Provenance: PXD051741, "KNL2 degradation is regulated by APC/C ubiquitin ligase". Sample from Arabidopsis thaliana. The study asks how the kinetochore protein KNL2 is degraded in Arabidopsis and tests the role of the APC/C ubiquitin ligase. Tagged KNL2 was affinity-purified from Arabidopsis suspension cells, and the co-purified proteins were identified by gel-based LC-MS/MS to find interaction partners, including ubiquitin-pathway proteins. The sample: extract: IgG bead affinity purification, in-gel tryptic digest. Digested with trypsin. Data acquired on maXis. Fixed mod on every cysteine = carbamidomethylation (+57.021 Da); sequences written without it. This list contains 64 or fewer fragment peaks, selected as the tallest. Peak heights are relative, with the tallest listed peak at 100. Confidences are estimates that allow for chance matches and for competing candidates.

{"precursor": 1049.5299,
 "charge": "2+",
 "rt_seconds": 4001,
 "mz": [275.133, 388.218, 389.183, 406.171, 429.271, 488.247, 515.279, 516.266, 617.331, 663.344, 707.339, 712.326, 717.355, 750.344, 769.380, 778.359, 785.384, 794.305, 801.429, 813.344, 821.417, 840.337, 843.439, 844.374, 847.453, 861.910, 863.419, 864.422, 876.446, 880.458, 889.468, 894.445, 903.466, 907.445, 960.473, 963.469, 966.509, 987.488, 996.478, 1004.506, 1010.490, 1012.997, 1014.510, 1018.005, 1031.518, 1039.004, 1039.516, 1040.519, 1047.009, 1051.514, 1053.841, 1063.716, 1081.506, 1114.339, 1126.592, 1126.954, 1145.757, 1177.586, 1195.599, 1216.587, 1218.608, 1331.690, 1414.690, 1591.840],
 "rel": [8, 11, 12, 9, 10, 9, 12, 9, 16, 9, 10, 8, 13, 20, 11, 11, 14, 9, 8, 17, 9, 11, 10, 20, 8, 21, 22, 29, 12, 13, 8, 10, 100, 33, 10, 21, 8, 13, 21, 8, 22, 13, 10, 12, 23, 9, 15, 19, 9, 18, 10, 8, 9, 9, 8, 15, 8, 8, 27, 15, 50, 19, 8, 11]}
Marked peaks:
707.34  y6
903.47  y8 +PV
1218.61  y11 +DSI
1331.69  y12 +I
1591.84  y14 +FL
406.17  b4
880.46  b8
1195.60  b11 +DSI
750.34  b7-NH3
863.42  b8-NH3
1177.59  b11-H2O
1040.52  p-H2O^2+
Peptide: FGNSTFLIDSIPVAEFQGR
Assignment confidence: 0.85
Alternatives: other, probability 0.15
Mods: none
Elemental formula: C96H144N24O29
Monoisotopic mass: 2097.0531 Da
Share of listed intensity explained: 32%
Backbone bonds with an ion: 6 of 18
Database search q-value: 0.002
Residues the ladder does not order: F1-S4, F6-L7, D9-I11, P12-V13, A14-R19